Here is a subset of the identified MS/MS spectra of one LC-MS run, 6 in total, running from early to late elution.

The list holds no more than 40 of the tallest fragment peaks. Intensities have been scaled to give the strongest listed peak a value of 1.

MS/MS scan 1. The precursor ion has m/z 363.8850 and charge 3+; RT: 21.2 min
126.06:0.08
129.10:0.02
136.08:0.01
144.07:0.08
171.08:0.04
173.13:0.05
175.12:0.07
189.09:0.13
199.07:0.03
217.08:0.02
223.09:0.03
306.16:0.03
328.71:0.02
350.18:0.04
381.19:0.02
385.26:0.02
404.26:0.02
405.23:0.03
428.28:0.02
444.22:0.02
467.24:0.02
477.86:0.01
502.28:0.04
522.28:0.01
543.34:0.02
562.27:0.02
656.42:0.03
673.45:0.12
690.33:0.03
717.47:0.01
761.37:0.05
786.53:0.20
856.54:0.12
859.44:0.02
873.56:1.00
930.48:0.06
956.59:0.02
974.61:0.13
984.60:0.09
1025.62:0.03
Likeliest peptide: DTSLIRKTR (confidence 99%)
Formula: C45H84N16O15
Cleavages seen: 6 of 8
Precursor neutral mass: 1088.633 Da
Stretches of unproven order: I5-R6, K7-T8
Fragment annotation:
m/z 175.12: y(1)
m/z 404.26: y(3)
m/z 673.45: y(5)
m/z 786.53: y(6)
m/z 873.56: y(7)
m/z 974.61: y(8)
m/z 217.08: b(2)
m/z 543.34: y(4)-NH3
m/z 656.42: y(5)-NH3
m/z 328.71: y(5)-NH3++
m/z 385.26: y(6)-NH3++
m/z 856.54: y(7)-NH3
m/z 428.28: y(7)-H2O++
m/z 199.07: b(2)-H2O
m/z 189.09: a(2)

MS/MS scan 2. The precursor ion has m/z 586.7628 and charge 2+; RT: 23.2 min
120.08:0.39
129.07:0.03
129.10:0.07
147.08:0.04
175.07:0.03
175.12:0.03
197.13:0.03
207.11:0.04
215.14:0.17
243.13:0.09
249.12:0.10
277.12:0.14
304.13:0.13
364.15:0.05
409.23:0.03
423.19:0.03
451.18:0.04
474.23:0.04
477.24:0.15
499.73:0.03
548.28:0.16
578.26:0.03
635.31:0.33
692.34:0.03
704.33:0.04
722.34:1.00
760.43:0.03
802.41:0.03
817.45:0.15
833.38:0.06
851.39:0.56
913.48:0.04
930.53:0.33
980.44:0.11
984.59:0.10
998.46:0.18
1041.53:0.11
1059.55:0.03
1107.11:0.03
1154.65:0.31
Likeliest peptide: SSFESSASNTR (confidence 99%)
Formula: C46H73N15O21
Cleavages seen: 7 of 10
Precursor neutral mass: 1171.511 Da
Stretches of unproven order: S8-T10
Fragment annotation:
m/z 175.12: y(1)
m/z 477.24: y(4)
m/z 548.28: y(5)
m/z 635.31: y(6)
m/z 722.34: y(7)
m/z 851.39: y(8)
m/z 998.46: y(9)
m/z 499.73: y(9)++
m/z 175.07: b(2)
m/z 451.18: b(4)
m/z 704.33: y(7)-H2O
m/z 833.38: y(8)-H2O
m/z 980.44: y(9)-H2O
m/z 304.13: b(3)-H2O
m/z 147.08: a(2)
m/z 423.19: a(4)
m/z 578.26: parent-NH3++
m/z 249.12: internal FE-CO
m/z 277.12: internal FE
m/z 364.15: internal SFE
m/z 120.08: imm(F)

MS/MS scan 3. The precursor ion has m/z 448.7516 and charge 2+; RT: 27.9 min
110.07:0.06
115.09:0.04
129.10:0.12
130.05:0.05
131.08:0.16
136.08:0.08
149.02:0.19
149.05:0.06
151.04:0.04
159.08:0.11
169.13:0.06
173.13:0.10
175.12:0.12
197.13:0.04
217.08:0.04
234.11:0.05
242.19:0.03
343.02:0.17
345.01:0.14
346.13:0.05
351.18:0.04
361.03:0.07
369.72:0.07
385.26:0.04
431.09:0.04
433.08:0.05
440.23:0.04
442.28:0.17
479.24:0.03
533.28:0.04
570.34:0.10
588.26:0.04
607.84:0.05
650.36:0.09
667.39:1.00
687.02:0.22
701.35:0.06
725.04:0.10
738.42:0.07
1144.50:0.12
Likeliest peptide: SAAPQGPLR (confidence 99%)
Formula: C38H65N13O12
Cleavages seen: 6 of 8
Precursor neutral mass: 895.489 Da
Stretches of unproven order: S1-A2, P7-L8
Fragment annotation:
m/z 175.12: y(1)
m/z 385.26: y(3)
m/z 442.28: y(4)
m/z 570.34: y(5)
m/z 667.39: y(6)
m/z 738.42: y(7)
m/z 369.72: y(7)++
m/z 159.08: b(2)
m/z 650.36: y(6)-NH3
m/z 131.08: a(2)

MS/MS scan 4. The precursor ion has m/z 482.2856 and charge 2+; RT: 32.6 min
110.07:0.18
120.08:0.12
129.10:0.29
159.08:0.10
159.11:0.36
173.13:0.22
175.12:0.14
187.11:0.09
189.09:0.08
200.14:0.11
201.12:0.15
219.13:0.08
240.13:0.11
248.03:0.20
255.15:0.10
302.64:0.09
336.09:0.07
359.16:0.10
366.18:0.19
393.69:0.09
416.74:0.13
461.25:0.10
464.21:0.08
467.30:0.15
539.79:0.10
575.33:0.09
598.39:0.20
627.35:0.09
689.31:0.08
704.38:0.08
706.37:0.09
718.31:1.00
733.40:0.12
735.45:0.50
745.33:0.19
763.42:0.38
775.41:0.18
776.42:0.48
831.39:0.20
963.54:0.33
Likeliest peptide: VEHPAAKVL (confidence 99%)
Formula: C44H74N12O12
Cleavages seen: 4 of 8
Precursor neutral mass: 962.557 Da
Stretches of unproven order: V1-E2, P4-K7
Fragment annotation:
m/z 598.39: y(6)
m/z 735.45: y(7)
m/z 366.18: b(3)
m/z 733.40: b(7)
m/z 416.74: b(8)++
m/z 201.12: a(2)
m/z 110.07: imm(H)

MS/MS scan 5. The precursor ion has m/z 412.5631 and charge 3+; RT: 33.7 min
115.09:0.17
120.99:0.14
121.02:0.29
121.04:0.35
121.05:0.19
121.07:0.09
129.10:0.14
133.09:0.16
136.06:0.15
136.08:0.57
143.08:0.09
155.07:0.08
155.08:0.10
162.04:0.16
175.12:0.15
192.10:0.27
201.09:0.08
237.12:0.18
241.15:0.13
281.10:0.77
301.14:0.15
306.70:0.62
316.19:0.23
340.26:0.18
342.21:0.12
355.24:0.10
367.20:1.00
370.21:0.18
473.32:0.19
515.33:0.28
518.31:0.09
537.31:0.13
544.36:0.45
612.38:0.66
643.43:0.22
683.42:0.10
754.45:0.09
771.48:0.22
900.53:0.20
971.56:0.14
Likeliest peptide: YTAEQVAAVKR (confidence 99%)
Formula: C54H90N16O17
Cleavages seen: 7 of 10
Precursor neutral mass: 1234.667 Da
Stretches of unproven order: Y1-T2, A8-K10
Fragment annotation:
m/z 175.12: y(1)
m/z 473.32: y(4)
m/z 544.36: y(5)
m/z 643.43: y(6)
m/z 771.48: y(7)
m/z 900.53: y(8)
m/z 971.56: y(9)
m/z 754.45: y(7)-NH3
m/z 237.12: a(2)
m/z 370.21: internal QVAA
m/z 136.08: imm(Y)

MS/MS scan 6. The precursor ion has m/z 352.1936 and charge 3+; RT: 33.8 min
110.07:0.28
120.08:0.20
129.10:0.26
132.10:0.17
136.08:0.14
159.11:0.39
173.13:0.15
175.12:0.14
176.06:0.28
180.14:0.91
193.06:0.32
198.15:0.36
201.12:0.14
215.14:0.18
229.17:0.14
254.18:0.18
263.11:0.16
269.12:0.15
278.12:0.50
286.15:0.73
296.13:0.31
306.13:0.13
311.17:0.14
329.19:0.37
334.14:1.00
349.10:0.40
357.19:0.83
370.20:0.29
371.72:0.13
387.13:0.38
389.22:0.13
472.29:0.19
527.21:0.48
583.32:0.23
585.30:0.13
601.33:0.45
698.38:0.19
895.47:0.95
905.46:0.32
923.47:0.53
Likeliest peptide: REAPERPSL (confidence 99%)
Formula: C44H75N15O15
Cleavages seen: 6 of 8
Precursor neutral mass: 1053.559 Da
Stretches of unproven order: R1-E2, P7-S8
Fragment annotation:
m/z 132.10: y(1)
m/z 472.29: y(4)
m/z 601.33: y(5)
m/z 698.38: y(6)
m/z 286.15: b(2)
m/z 357.19: b(3)
m/z 370.20: b(6)++
m/z 923.47: b(8)
m/z 201.12: y(2)-H2O
m/z 583.32: y(5)-H2O
m/z 269.12: b(2)-NH3
m/z 905.46: b(8)-H2O
m/z 329.19: a(3)
m/z 895.47: a(8)

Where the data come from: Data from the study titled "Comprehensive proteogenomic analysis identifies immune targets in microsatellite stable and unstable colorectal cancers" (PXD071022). Species: Homo sapiens. HLA class I immunopeptidomics of primary colorectal tumours was combined with matched RNA-seq. The aim was to find tumour-associated and aberrantly expressed tumour-specific antigens, and to test whether microsatellite-stable tumours are antigen poor compared with microsatellite-unstable ones. Each tumour gave one immunoprecipitation, injected twice. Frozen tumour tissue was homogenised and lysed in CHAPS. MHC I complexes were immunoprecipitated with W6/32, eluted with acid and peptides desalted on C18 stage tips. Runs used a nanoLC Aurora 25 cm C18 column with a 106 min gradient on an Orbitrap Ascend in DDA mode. Sample conditions: material: primary tumor tissue (colon); clinical group: colorectal adenocarcinoma; extract: HLA class I peptides (W6/32 immunoprecipitation). The peptides went into the measurement without being digested by a protease. The measurements were made on Orbitrap Ascend.